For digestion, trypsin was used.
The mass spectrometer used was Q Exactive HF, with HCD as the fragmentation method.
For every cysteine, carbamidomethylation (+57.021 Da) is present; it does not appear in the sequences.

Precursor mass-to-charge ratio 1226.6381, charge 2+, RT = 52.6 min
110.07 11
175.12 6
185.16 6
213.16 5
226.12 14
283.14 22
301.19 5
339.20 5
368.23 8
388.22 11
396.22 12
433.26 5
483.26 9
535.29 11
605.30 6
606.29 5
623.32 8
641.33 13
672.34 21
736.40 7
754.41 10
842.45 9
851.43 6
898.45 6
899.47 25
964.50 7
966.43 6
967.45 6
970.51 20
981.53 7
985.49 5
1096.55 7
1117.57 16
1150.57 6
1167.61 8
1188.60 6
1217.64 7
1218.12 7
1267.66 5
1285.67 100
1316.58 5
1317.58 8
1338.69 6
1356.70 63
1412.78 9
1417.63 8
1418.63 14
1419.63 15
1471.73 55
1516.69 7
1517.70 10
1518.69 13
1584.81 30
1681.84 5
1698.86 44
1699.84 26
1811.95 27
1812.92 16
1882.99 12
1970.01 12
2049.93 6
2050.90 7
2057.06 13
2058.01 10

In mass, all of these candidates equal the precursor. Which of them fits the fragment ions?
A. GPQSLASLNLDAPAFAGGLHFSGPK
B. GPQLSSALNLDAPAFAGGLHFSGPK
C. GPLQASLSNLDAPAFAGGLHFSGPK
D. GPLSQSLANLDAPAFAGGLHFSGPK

Option B: GPQLSSALNLDAPAFAGGLHFSGPK.

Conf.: 0.99
Assigned peaks: 110.07 = imm(H), 226.12 = internal PQ, 283.14 = b3, 301.19 = y3, 339.20 = internal PQL, 368.23 = a4, 388.22 = y4, 396.22 = b4, 483.26 = b5, 535.29 = y5, 623.32 = b7-H2O, 641.33 = b7, 672.34 = y6, 736.40 = b8-H2O, 754.41 = b8, 842.45 = y8, 851.43 = b9-NH3, 899.47 = y9, 964.50 = b10-NH3, 970.51 = y10, 981.53 = b10, 1096.55 = b11, 1117.57 = y11, 1150.57 = b12-NH3, 1167.61 = b12, 1217.64 = precursor-H2O 2+, 1218.12 = precursor-NH3 2+, 1267.66 = y13-H2O, 1285.67 = y13, 1338.69 = y14-H2O, 1356.70 = y14, 1471.73 = y15, 1584.81 = y16, 1681.84 = y17-NH3, 1698.86 = y17, 1811.95 = y18, 1882.99 = y19, 1970.01 = y20, 2057.06 = y21